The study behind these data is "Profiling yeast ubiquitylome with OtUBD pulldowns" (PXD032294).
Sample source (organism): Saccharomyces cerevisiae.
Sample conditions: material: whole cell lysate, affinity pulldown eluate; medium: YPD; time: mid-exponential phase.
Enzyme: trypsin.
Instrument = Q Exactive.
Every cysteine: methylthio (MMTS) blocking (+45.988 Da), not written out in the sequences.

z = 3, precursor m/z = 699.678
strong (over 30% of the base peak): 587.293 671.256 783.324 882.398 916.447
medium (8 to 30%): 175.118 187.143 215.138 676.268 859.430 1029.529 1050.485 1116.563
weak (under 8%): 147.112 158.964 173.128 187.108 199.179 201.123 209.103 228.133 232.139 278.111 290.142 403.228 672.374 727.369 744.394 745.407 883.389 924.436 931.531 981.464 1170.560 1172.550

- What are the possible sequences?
  AHN[Deamidated]GSSIDVVSIGDQNVLDR - good, 90%

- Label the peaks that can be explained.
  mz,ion
173.13,internal SI-CO
175.12,y1
187.11,internal VS
201.12,internal SI
209.10,b2
278.11,b6^2
290.14,y2
403.23,y3
727.37,y6-NH3
744.39,y6
783.32,b8
859.43,y7
882.40,b9
916.45,y8
981.46,b10
1029.53,y9
1050.49,b11-H2O
1116.56,y10

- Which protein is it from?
  Probable phospholipid-transporting ATPase DNF3 (DNF3, Q12674), residues 617 to 636.

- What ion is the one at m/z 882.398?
  Ion: b9. m/z: 882.398. Corresponds to the first 9 residues (AHNGSSIDV), charge 1+.

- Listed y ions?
  y1, y2, y3, y6, y7, y8, y9 and y10.